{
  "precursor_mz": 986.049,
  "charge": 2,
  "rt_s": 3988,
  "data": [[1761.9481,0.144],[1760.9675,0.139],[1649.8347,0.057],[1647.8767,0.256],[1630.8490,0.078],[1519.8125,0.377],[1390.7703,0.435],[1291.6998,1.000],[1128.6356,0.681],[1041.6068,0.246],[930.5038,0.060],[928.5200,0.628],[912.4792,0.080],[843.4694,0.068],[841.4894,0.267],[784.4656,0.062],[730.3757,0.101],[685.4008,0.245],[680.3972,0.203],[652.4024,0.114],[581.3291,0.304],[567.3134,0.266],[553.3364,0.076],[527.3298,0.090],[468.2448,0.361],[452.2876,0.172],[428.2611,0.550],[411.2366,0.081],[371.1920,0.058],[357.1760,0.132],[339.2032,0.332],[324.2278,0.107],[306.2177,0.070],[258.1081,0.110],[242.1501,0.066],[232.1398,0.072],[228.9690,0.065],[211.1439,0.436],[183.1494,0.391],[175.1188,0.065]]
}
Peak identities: y1 = 175.12, a2 = 183.15, b2 = 211.14, y2 = 232.14, int IQ = 242.15, int QE = 258.11, b3-H2O = 306.22, b3 = 324.23, int PIQ = 339.20, int QEV = 357.18, int IQE = 371.19, y4-NH3 = 411.24, y4 = 428.26, b4 = 452.29, int PIQE = 468.24, y5 = 527.33, a5 = 553.34, int PIQEV = 567.31, b5 = 581.33, a6 = 652.40, b6 = 680.40, y7 = 685.40, int PIQEVY = 730.38, y8 = 784.47, y9 = 841.49, b8-H2O = 912.48, y10 = 928.52, y11 = 1041.61, y12 = 1128.64, y13 = 1291.70, y14 = 1390.77, y15 = 1519.81, y16-NH3 = 1630.85, y16 = 1647.88, y17 = 1760.97
Top candidate: LPIQEVYSISGVGTVPVGR 0.99
Chemical formula: C89H147N23O27
Theoretical neutral mass: 1970.0837 Da
Share of listed intensity explained: 96%
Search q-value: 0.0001
Observed mass: 1970.083 Da
Order not fixed by the main ion series: L1-P2, G13-T14, P16-V17

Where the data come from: Sample details: organism: Metallosphaera javensis; material: whole cells; treatment: none (host monoculture). The digestion used trypsin. Instrument and fragmentation method: Orbitrap Exploris 480, HCD.